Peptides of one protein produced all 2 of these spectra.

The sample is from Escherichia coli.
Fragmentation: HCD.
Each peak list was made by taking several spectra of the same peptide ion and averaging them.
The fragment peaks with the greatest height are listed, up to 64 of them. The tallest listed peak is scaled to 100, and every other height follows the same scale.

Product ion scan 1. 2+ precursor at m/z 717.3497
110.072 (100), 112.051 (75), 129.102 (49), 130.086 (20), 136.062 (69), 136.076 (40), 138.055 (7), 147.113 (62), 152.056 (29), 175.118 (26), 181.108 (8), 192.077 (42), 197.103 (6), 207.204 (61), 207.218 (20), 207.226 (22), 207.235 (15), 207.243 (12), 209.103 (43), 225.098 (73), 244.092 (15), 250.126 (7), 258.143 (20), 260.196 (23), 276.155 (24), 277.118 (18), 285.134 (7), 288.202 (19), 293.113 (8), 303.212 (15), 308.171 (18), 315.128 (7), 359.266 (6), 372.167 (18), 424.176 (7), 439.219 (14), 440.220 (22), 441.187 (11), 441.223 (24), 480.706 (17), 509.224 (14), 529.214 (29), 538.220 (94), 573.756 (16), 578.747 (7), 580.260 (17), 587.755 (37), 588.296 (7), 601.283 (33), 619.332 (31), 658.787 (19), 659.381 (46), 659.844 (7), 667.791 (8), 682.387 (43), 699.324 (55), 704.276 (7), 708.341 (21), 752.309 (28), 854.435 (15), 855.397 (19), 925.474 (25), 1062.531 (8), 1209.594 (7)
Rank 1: HSFHAGN[+0.9840]HADVLK (99%)
Fragment ions:
y1	147.11
y2	260.20
y3	359.27
y6	682.39
y8	854.44
y9	925.47
y10	1062.53
y11	1209.59
b2	225.10
b3	372.17
b4	509.22
b5	580.26
b7	752.31
b9^2	480.71
b10^2	538.22
b11^2	587.76
y1-H2O	129.10
y1-NH3	130.09
b10-H2O^2	529.21
b11-H2O^2	578.75
a2	197.10
precursor-H2O^2	708.34
int. HA-CO	181.11
int. HA	209.10
int. AGN[+0.9840]	244.09
int. FH	285.13
imm H	110.07

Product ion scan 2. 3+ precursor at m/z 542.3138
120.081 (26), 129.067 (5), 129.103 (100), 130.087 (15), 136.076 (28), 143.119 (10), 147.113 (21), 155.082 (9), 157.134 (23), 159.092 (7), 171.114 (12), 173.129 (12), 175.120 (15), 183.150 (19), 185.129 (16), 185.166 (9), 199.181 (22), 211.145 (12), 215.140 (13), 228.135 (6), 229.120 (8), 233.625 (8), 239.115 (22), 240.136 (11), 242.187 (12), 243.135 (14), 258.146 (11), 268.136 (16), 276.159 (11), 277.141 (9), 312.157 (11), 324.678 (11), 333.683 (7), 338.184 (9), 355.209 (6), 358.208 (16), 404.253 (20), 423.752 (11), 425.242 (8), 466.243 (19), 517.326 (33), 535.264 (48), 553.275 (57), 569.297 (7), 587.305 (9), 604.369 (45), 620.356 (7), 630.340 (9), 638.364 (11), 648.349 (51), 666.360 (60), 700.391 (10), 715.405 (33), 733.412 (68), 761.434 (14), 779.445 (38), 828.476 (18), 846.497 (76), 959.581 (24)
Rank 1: HTVQSLIIESLKEK (99%)
Fragment ions:
y1	147.11
y2	276.16
y3	404.25
y5	604.37
y6	733.41
y7	846.50
y7^2	423.75
y8	959.58
b2	239.12
b3	338.18
b4	466.24
b4^2	233.63
b5	553.28
b5^2	277.14
b6	666.36
b6^2	333.68
b7	779.45
y1-H2O	129.10
y1-NH3	130.09
y2-H2O	258.15
y6-H2O	715.41
y6-H2O^2	358.21
b5-H2O	535.26
b5-H2O^2	268.14
b6-H2O	648.35
b6-H2O^2	324.68
b7-H2O	761.43
a6	638.36
int. IE-CO	215.14
int. VQ	228.14
int. LK	242.19
int. IE	243.14

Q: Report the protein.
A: Ribosomal RNA large subunit methyltransferase J (rlmJ, P37634).

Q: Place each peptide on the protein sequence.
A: HSFHAGNHADVLK (6-18), HTVQSLIIESLKEK (19-32).

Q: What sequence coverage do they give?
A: 10% (27 of 280 residues).